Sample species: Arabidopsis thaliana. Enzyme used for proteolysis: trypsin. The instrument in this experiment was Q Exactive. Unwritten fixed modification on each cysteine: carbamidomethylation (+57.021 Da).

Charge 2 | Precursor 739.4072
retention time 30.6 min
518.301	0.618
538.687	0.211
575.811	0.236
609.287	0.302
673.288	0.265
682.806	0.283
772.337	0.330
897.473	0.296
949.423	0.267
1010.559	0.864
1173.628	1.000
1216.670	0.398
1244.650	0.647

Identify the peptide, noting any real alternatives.
LVDDVRQALYASK
Match confidence: high, 99%
Other candidates: nothing close

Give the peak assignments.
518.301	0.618 y9²⁺
538.687	0.211 unassigned
575.811	0.236 y10²⁺
609.287	0.302 unassigned
673.288	0.265 unassigned
682.806	0.283 unassigned
772.337	0.330 unassigned
897.473	0.296 b8
949.423	0.267 unassigned
1010.559	0.864 b9
1173.628	1.000 b10
1216.670	0.398 a11
1244.650	0.647 b11

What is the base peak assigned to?
The annotation at m/z 1173.628 is b10, which stands for the first 10 residues (LVDDVRQALY), charge 1+.

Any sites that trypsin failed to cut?
1 (after R6).